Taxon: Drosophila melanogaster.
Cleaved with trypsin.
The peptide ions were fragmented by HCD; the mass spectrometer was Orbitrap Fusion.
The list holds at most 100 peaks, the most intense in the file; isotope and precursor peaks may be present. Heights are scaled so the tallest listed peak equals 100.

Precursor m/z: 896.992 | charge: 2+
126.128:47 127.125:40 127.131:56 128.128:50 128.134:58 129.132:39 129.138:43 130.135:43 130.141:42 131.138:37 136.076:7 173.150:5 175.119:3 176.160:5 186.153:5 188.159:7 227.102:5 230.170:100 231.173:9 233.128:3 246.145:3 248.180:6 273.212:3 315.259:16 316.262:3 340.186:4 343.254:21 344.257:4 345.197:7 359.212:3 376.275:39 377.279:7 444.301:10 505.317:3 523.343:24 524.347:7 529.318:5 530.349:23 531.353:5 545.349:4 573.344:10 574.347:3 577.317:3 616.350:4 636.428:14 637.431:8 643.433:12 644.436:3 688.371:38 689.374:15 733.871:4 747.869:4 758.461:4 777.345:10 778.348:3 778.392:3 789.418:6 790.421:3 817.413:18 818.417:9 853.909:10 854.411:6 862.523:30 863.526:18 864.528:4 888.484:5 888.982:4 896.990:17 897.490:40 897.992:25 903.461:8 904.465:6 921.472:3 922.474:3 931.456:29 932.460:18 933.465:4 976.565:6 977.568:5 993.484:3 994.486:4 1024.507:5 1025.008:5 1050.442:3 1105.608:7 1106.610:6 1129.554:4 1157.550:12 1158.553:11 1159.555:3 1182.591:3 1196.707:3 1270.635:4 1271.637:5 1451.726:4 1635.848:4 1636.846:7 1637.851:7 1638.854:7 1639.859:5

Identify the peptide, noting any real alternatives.
[TMT6plex]-LTEDENPELFK[TMT6plex], 0.99

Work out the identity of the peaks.
reporter ion 126.128, reporter ion 127.125, reporter ion 127.131, reporter ion 128.128, reporter ion 128.134, reporter ion 129.132, reporter ion 129.138, reporter ion 130.135, reporter ion 130.141, reporter ion 131.138, int(PE) 227.102, cleaved tag 230.170, cleaved tag 13C 231.173, a1 315.259, a1 13C 316.262, int(PEL) 340.186, b1 343.254, b1 13C 344.257, y1 376.275, y1 13C 377.279, b2 444.301, y2 523.343, y2 13C 524.347, a3 545.349, b3 573.344, b3 13C 574.347, y3 636.428, y3 13C 637.431, b4 688.371, b4 13C 689.374, a5 789.418, a5 13C 790.421, b5 817.413, b5 13C 818.417, y5 862.523, y5 13C 863.526, y5 13C2 864.528, parent-NH3²⁺ 888.484, parent-NH3²⁺ 13C 888.982, parent²⁺ 896.990, a6 903.461, a6 13C 904.465, b6 931.456, b6 13C 932.460, b6 13C2 933.465, y6 976.565, y6 13C 977.568, y7 1105.608, y7 13C 1106.610, a8 1129.554, b8 1157.550, b8 13C 1158.553, b8 13C2 1159.555, b9 1270.635, b9 13C 1271.637
Likely co-fragmented peptide: [TMT6plex]-DTSEDGSESK[TMT6plex]PDLIDLPGK[TMT6plex], 3+, precursor 897.49. Ions: y3 530.349, y4 643.433, y5 758.461, b5 777.345, b8 1050.442, y9 1196.707